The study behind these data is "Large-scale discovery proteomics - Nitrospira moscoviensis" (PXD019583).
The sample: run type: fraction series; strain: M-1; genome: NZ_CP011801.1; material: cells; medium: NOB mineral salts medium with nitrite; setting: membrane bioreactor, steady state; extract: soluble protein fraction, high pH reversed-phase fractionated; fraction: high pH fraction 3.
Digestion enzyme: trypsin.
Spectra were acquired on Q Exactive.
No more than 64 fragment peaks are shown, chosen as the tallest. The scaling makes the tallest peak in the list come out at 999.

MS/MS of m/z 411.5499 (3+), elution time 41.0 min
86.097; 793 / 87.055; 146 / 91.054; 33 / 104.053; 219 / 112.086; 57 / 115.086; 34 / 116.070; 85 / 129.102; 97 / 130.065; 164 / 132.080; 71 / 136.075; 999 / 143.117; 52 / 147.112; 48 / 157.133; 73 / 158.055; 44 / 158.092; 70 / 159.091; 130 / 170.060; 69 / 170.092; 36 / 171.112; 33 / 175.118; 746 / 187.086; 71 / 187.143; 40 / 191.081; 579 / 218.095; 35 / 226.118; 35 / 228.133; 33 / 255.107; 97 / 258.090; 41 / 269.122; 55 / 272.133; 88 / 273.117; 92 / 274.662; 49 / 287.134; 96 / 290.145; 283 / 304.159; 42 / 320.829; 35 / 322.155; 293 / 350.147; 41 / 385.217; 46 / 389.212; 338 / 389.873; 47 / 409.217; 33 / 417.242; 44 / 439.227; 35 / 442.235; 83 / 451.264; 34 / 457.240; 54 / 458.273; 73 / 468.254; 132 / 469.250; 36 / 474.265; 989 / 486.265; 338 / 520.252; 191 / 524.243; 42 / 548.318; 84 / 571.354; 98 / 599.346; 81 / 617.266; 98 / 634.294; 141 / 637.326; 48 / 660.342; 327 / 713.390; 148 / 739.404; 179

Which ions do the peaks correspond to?
175.118: y1 | 290.145: y2 | 389.212: y3 | 520.252: y4 | 634.294: y5 | 272.133: b2 | 385.217: b3 | 486.265: b4 | 599.346: b5 | 713.390: b6 | 158.092: y1-NH3 | 273.117: y2-NH3 | 617.266: y5-NH3 | 255.107: b2-NH3 | 468.254: b4-H2O | 571.354: a5 | 228.133: internal IN | 86.097: imm(L/I) | 87.055: imm(N) | 104.053: imm(M) | 112.086: imm(R-NH3)

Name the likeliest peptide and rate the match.
1. DRLTINMVDR	99%

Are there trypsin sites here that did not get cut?
Count: 1. Location: after R2.